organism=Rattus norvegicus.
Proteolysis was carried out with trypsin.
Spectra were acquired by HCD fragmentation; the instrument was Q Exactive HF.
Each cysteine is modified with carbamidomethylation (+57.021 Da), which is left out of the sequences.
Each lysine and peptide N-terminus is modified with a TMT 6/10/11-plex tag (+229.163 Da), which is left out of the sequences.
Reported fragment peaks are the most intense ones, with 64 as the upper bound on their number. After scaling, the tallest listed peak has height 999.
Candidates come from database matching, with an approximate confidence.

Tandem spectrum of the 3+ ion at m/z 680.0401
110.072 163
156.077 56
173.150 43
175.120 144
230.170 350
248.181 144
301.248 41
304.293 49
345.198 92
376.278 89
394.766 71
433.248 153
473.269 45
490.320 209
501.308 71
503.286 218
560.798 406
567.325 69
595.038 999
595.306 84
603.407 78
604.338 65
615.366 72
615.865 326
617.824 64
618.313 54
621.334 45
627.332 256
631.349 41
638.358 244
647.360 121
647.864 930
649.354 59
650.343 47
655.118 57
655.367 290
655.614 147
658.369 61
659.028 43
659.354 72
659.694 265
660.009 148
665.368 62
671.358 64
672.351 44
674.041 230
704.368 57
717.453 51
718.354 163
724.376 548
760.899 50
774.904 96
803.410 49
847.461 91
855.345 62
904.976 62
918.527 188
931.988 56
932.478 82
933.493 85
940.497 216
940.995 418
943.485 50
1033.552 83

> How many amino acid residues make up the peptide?
13 residues long.

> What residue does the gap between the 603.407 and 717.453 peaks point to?
A gap of 114.046 fits asparagine (N), residue mass 114.043.

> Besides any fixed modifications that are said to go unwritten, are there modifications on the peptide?
None to report.

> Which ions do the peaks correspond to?
| m/z | ion |
|---|---|
| 376.278 | y(1) |
| 490.320 | y(3) |
| 603.407 | y(4) |
| 717.453 | y(5) |
| 918.527 | y(7) |
| 1033.552 | y(8) |
| 847.461 | y(12)^2+ |
| 345.198 | b(1) |
| 503.286 | b(5)^2+ |
| 560.798 | b(6)^2+ |
| 617.824 | b(7)^2+ |
| 718.354 | b(9)^2+ |
| 774.904 | b(10)^2+ |
| 803.410 | b(11)^2+ |
| 674.041 | precursor-H2O^3+ |
| 230.170 | cleaved tag |

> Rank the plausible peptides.
DSTKDDNSNLGGK, probability 0.99

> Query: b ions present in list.
b1, b5, b6, b7, b9, b10 and b11.